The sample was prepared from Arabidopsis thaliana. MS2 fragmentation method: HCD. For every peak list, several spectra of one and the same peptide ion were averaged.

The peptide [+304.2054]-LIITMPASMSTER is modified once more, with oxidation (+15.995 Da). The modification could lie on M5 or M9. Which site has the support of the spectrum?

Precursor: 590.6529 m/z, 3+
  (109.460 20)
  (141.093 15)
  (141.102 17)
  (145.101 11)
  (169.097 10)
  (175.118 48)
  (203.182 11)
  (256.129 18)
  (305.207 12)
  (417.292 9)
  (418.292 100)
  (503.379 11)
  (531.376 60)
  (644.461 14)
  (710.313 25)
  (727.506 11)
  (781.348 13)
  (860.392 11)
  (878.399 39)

y6 at 710.313, y7 at 781.348 and y8 at 878.399 will fit M5 but will not fit M9. With the modification at M5, the peptide reads [+304.2054]-LIITM[+15.9949]PASMSTER.

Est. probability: 99%
Assigned peaks:
ion	m/z
y1	175.118
y6	710.313
y7	781.348
y8	878.399
b1	418.292
b2	531.376
b3	644.461
y8-H2O	860.392
a2	503.379
internal PA-CO	141.102
internal PA	169.097
internal PAS	256.129
tag ion	305.207